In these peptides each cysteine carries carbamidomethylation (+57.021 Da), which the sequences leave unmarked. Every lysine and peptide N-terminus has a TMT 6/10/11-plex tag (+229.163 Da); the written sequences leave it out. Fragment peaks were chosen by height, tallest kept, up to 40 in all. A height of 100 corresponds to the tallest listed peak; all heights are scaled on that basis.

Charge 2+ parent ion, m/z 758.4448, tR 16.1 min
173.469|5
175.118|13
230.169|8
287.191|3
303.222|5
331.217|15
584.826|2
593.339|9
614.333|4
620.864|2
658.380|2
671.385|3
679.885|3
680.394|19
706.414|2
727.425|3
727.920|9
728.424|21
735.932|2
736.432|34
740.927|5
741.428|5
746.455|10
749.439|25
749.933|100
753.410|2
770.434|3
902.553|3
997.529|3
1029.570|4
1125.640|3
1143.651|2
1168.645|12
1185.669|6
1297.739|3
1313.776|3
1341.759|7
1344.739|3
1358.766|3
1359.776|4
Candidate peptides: {"TPGERPFIITR": "confident"}
Modifications: only the fixed ones
Molecular formula: C66[13C]4H115N18[15N]O18
Theoretical neutral mass: 1514.8772 Da
Error: -1.4 ppm
Bonds covered: 5 of 10
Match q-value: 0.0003
Species: Chaetomium thermophilum
Observed mass: 1514.875 Da
Order taken from the database: P2-E4, P6-I9
What each peak is: 175.12 (y_1); 746.46 (y_6); 902.55 (y_7); 1185.67 (y_10); 593.34 (y_10++); 331.22 (b_1); 614.33 (b_4); 770.43 (b_5); 620.86 (b_9++); 1341.76 (b_10); 671.39 (b_10++); 1168.65 (y_10-NH3); 584.83 (y_10-NH3++); 753.41 (b_5-NH3); 997.53 (b_7-NH3); 303.22 (a_1); 1313.78 (a_10); 749.44 (parent-H2O++); 749.93 (parent-NH3++); 230.17 (cleaved tag)

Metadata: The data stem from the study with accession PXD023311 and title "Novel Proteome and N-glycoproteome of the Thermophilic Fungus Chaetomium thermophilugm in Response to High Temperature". Material from Thermochaetoides thermophila was analysed. The digesting enzyme was trypsin. For these measurements the instrument was Q Exactive Plus and fragmentation was done by HCD.